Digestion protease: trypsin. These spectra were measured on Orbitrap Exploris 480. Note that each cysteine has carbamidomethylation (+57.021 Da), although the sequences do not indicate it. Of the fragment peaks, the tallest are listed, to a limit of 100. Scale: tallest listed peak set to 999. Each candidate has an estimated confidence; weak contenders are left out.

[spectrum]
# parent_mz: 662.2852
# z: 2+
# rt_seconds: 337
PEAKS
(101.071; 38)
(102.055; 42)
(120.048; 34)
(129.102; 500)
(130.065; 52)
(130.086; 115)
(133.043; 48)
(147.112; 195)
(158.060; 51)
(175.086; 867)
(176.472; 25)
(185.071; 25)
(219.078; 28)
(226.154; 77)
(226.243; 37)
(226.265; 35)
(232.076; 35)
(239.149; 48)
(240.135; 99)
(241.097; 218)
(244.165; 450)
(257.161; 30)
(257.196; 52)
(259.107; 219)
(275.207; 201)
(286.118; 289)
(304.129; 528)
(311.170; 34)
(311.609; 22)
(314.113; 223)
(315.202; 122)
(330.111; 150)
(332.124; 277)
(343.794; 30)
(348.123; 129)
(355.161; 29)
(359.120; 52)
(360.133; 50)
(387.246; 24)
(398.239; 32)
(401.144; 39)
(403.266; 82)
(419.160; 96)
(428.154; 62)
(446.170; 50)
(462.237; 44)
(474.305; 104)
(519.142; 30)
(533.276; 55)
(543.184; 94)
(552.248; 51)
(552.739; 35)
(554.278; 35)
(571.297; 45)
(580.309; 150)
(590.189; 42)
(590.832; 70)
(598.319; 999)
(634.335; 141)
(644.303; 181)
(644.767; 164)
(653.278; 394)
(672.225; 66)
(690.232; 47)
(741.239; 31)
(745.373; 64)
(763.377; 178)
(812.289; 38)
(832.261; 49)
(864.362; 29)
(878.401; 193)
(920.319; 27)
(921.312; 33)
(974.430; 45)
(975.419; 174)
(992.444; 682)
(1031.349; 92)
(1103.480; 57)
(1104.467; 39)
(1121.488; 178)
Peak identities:
175.09,a1
992.44,y8
304.13,a2
129.10,y1-H2O
653.28,prec-H2O++
332.12,b2
314.11,b2-H2O
275.21,y2
147.11,y1
878.40,y7
763.38,y6
1121.49,y9
975.42,y8-NH3
634.34,y5
130.09,y1-NH3
474.31,y4
543.18,b4-H2O
1031.35,b8-H2O
403.27,y3
672.23,b5-H2O
745.37,y6-H2O
428.15,b3-H2O
1103.48,y9-H2O
257.20,y2-H2O
359.12,internal END
552.25,y9-H2O++
446.17,b3
360.13,internal CAQ
832.26,b6-H2O
133.04,imm. C(cam)
690.23,b5
974.43,y8-H2O
102.06,imm. E
1104.47,y9-NH3
101.07,imm. Q
552.74,y9-NH3++
232.08,internal CA
921.31,b7
257.16,internal QK
Peptide matches:
- W[+15.9949]ENDECAQKK: 0.90
Modified residues: oxidation on W1
Molecular formula: C54H82N16O21S
Precursor error: -0.2 ppm
Share of listed intensity explained: 59%
Residues the ladder does not order: none